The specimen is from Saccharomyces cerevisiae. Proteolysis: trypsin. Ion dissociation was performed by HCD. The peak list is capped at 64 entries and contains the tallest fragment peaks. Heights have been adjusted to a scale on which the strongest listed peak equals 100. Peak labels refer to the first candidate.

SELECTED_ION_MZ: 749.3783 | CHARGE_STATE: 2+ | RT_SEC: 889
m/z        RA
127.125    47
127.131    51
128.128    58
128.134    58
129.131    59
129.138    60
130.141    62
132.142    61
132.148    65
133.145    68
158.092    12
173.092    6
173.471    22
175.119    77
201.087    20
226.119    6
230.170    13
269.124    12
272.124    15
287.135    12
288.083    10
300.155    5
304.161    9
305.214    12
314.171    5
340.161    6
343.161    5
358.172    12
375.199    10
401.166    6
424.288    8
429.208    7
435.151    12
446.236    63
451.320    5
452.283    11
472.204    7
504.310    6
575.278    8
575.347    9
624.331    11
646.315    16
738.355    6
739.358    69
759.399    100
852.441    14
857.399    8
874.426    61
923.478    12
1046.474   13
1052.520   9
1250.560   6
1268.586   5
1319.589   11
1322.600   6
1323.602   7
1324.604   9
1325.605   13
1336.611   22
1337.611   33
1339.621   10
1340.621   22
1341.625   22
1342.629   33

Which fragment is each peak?
175.12 [y1] | 304.16 [y2] | 375.20 [y3] | 446.24 [y4] | 575.28 [y5] | 646.32 [y6] | 759.40 [y7] | 874.43 [y8] | 1046.47 [y10] | 452.28 [b1] | 624.33 [b3] | 739.36 [b4] | 852.44 [b5] | 923.48 [b6] | 1052.52 [b7] | 158.09 [y1-NH3] | 287.14 [y2-NH3] | 358.17 [y3-NH3] | 429.21 [y4-NH3] | 857.40 [y8-NH3] | 424.29 [a1] | 272.12 [int(AEA)] | 288.08 [int(GDD)] | 300.16 [int(DIA)] | 314.17 [int(IAE)] | 343.16 [int(AEAA)] | 401.17 [int(GDDI)] | 305.21 [whole tag]

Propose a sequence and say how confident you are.
1. [+304.2054]-FGDDIAEAAER - high

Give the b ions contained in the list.
b1, b3, b4, b5, b6 and b7.

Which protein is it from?
Asparagine--tRNA ligase, cytoplasmic (DED81, P38707), residues 421 to 431.

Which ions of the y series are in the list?
y1, y2, y3, y4, y5, y6, y7, y8 and y10.

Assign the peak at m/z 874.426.
At m/z 874.426 the ion is y8, which denotes the last 8 residues (DIAEAAER), charge 1+.